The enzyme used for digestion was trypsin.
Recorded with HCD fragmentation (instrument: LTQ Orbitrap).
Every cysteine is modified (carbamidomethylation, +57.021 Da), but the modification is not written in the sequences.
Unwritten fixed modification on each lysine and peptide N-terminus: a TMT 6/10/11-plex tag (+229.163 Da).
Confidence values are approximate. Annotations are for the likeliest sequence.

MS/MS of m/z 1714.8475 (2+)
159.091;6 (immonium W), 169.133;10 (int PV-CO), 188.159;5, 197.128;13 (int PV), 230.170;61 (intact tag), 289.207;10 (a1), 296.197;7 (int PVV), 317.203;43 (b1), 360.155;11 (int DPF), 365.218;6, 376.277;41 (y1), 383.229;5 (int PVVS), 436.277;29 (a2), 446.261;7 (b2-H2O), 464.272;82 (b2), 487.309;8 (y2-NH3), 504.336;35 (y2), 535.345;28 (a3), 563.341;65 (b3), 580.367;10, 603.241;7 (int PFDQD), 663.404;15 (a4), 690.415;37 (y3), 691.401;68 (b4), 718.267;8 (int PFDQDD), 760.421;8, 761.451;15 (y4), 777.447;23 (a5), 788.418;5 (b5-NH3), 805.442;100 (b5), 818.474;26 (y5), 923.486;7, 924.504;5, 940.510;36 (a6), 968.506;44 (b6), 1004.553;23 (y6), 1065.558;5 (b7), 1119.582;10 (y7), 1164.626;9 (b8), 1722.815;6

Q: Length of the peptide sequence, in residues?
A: Peptide length = 25 residues.

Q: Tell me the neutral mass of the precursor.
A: Mass (neutral) 3427.680 Da, computed as (m/z − 1.00728) × 2.

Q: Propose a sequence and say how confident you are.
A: SFVQNYPVVSIEDPFDQDDWGAWQK, probability 99%

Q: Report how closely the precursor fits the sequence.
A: The m/z calculates to 1714.8456, so the error is +1.1 ppm.

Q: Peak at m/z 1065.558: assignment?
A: The ion observed at m/z 1065.558 is b7. It represents the first 7 residues (SFVQNYP), charge 1+.